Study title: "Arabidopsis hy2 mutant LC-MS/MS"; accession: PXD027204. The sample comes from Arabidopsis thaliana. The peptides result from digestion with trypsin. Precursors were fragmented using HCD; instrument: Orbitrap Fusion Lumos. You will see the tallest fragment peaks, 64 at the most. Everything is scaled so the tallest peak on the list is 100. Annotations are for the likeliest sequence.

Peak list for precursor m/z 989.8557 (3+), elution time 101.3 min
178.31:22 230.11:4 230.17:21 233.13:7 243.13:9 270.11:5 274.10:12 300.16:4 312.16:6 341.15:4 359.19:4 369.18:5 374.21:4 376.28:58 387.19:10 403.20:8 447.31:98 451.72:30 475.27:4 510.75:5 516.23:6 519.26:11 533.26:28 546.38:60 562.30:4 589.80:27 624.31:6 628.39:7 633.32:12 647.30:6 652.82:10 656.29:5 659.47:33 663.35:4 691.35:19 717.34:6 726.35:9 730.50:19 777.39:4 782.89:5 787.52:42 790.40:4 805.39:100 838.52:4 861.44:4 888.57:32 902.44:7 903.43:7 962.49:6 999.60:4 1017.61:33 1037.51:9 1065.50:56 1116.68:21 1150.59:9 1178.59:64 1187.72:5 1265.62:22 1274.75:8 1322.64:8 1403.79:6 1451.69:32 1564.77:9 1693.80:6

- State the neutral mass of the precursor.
  2966.545 Da, obtained as 3 × (m/z − 1.00728).

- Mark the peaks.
  376.28  y1+ +K(tmt)
447.31  y2+ +A
546.38  y3+ +V
659.47  y4+ +L
730.50  y5+ +A
787.52  y6+ +G
888.57  y7+ +T
1017.61  y8+ +E
1116.68  y9+ +V
1187.72  y10+ +A
1274.75  y11+ +S
1403.79  y12+ +E
475.27  b3+ +(tmt)-TGS
562.30  b4+ +S
691.35  b5+ +E
805.39  b6+ +N
902.44  b7+ +P
1065.50  b8+ +Y
1178.59  b9+ +L
1265.62  b10+ +S
1322.64  b11+ +G
1451.69  b12+ +E
1564.77  b13+ +I
1693.80  b14+ +E
999.60  y8-H2O+
663.35  a5+
777.39  a6+
1037.51  a8+
1150.59  a9+
230.11  int TGA
243.13  int EI
274.10  int SGE
300.16  int GEI
341.15  int ENP
374.21  int PYL
387.19  int LSGE
647.30  int PYLSGE
230.17  whole tag

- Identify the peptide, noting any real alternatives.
  (tmt)-TGSSENPYLSGEIESAVETGALVAK(tmt)
Match confidence: 99%

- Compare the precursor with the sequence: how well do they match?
  Computed m/z 989.8569, giving -1.3 ppm error.

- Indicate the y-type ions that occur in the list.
  y1, y2, y3, y4, y5, y6, y7, y8, y9, y10, y11 and y12.